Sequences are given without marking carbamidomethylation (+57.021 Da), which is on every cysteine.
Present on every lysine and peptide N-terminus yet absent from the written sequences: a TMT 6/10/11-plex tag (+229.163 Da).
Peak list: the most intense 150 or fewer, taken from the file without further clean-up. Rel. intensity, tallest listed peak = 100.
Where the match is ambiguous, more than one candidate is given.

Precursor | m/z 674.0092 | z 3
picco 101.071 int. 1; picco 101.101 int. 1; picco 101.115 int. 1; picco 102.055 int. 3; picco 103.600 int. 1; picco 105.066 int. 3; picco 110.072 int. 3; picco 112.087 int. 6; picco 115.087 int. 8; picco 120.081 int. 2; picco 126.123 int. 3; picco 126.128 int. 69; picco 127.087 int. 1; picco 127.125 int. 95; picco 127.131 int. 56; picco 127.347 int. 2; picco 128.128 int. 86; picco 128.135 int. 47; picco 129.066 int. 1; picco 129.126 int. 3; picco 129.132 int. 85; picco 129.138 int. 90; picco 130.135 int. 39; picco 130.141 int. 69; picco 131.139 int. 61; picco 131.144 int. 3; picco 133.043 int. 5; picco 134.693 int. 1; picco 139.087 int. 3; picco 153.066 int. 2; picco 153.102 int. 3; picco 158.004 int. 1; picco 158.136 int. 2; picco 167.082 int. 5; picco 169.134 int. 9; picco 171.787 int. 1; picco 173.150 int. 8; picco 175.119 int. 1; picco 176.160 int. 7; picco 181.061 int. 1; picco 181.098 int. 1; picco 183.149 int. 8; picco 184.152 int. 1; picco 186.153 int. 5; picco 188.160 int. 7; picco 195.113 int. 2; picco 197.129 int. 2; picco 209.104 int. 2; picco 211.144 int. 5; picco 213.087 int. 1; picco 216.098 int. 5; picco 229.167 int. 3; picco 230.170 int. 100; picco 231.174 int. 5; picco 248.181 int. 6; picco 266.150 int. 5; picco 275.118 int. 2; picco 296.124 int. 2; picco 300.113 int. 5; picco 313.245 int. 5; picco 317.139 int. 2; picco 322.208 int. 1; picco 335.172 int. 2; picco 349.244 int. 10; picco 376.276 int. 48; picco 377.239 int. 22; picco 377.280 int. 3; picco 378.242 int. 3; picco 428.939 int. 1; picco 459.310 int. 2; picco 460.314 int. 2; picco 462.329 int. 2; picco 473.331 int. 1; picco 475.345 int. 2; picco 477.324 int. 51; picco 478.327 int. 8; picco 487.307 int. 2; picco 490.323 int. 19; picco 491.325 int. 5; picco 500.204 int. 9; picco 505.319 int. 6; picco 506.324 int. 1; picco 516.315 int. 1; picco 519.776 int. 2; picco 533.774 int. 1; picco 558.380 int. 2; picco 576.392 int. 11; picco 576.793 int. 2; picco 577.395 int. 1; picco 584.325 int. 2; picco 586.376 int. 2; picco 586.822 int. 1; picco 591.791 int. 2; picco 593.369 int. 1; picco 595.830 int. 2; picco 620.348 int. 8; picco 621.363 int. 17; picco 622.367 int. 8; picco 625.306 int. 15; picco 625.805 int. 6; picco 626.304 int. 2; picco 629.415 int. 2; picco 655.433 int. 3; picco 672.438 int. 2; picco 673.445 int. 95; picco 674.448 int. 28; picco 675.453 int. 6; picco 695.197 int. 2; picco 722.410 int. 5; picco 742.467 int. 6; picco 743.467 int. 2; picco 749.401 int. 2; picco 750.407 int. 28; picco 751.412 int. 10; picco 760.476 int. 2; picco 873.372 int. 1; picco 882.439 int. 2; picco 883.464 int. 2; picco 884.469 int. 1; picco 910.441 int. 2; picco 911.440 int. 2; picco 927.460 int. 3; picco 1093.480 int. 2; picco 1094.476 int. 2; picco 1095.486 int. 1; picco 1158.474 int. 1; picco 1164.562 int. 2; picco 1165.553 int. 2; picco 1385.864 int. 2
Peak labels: y1 +K 376.276, y2 +T 477.324, y3 +V 576.392, b1 +F 377.239, b2 +L 490.323, b3 +M 621.363, b4 +E 750.407, b5 +C 910.441, b6^2+ +R 533.774, y2-H2O 459.310, y3-H2O 558.380, y4-H2O 655.433, y5-H3PO4 742.467, y8-H3PO4^2+ 586.822, b8-H3PO4^2+ 625.306, a1 349.244, a2 462.329, a3 593.369, a4 722.410, a5 882.439, int. PV-CO 169.134, int. PV 197.129, int. CR 317.139, Imm-E 102.055, Imm-R-NH3 112.087, Imm-F 120.081, Imm-C(cam) 133.043, cleaved tag 230.170, reporter ion 126.123, reporter ion 126.128, reporter ion 127.125, reporter ion 127.131, reporter ion 128.128, reporter ion 128.135, reporter ion 129.126, reporter ion 129.132, reporter ion 129.138, reporter ion 130.135, reporter ion 130.141, reporter ion 131.139, reporter ion 131.144, cleaved tag isotope 231.174, y1 isotope 377.280, b1 isotope 378.242, y2 isotope 478.327, b2 isotope 491.325, y3 isotope 577.395, b3 isotope 622.367, b8-H3PO4^2+ isotope 625.805, b8-H3PO4^2+ 2nd isotope 626.304, y5-H3PO4 isotope 743.467, b4 isotope 751.412, b5 isotope 911.440
Candidate: FLMECRNS(+79.97)PVTK (prob. 0.99)
Calculated monoisotopic mass: 2019.0089 Da | Intensity explained: 78% | Bonds covered: 9 of 11 | Protein: Eukaryotic translation initiation factor 4E-binding protein 1 (EIF4EBP1, Q13541) | Position in protein: 58-69 | Taxon: Homo sapiens

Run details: Species: Homo sapiens. Conditions of this sample: strain: MCF-7; material: cells; mixed conditions: estrogen; estrogen plus rapamycin. Spectra from Q Exactive.